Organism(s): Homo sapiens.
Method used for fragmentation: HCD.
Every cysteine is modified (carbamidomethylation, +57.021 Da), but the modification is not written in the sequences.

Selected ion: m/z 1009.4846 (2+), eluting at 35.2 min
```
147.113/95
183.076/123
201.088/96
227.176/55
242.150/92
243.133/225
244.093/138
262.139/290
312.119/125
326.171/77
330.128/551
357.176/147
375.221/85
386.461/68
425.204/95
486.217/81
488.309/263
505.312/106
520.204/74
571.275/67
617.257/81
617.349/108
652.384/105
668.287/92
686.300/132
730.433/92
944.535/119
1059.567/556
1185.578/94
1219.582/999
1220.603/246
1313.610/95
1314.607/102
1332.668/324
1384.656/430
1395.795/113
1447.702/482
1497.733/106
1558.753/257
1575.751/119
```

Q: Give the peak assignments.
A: 147.113 [y1] | 183.076 [b2-18] | 201.088 [b2] | 227.176 [internal LL] | 242.150 [internal LQ] | 243.133 [internal EL] | 244.093 [internal QD] | 262.139 [y2] | 312.119 [b3-18] | 330.128 [b3] | 357.176 [internal LQD] | 375.221 [y3] | 425.204 [b4-18] | 486.217 [internal ELQD] | 488.309 [y4] | 571.275 [b5] | 617.349 [y5] | 668.287 [b6-18] | 686.300 [b6] | 730.433 [y6] | 944.535 [y8] | 1059.567 [y9] | 1219.582 [y10] | 1332.668 [y11] | 1447.702 [y12] | 1558.753 [y13-17] | 1575.751 [y13]

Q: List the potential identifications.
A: EAELQDICN[+0.9840]DVLELLDK (confident)